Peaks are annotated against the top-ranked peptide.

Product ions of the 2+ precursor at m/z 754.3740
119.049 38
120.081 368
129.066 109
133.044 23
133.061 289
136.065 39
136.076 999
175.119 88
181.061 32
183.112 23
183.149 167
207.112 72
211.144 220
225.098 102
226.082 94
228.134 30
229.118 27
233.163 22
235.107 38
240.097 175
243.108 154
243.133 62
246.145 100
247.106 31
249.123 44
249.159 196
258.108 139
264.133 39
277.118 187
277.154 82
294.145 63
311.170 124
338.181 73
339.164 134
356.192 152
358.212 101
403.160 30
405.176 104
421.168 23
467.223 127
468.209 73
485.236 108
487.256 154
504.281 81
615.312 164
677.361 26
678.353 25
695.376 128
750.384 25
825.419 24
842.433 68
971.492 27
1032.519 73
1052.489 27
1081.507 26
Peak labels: 133.06: y(1) +N, 246.15: y(2) +I, 243.11: b(2) +QN, 356.19: b(3) +L, 485.24: b(4) +E, 695.38: b(6) +PL, 842.43: b(7) +F, 971.49: b(8) +E, 228.13: y(2)-H2O, 229.12: y(2)-NH3, 225.10: b(2)-H2O, 226.08: b(2)-NH3, 338.18: b(3)-H2O, 339.16: b(3)-NH3, 467.22: b(4)-H2O, 468.21: b(4)-NH3, 677.36: b(6)-H2O, 678.35: b(6)-NH3, 825.42: b(7)-NH3, 183.15: int PL-CO, 211.14: int PL, 240.10: int EQ-H2O, 243.13: int LE, 249.12: int FE-CO, 249.16: int YI-CO, 258.11: int EQ, 277.12: int FE, 277.15: int YI, 358.21: int PLF, 403.16: int EQY-H2O, 405.18: int FEQ, 421.17: int EQY, 487.26: int EPLF, 615.31: int PLFEQ, 120.08: immonium F, 136.08: immonium Y
First choice: QNLEPLFEQYIN, probability 99%
Chemical formula: C69H102N16O22
Intensity explained: 84%
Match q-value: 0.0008
Observed mass: 1506.733 Da
Specificity: one end was not made by the enzyme
Residues whose order the peaks leave open: Q1-N2, P5-L6, Q9-Y10

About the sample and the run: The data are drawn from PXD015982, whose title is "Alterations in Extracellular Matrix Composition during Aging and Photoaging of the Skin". Taxon: Homo sapiens. The sample: material: skin, hip. The digest was prepared with trypsin. Acquisition instrument: LTQ Orbitrap Velos.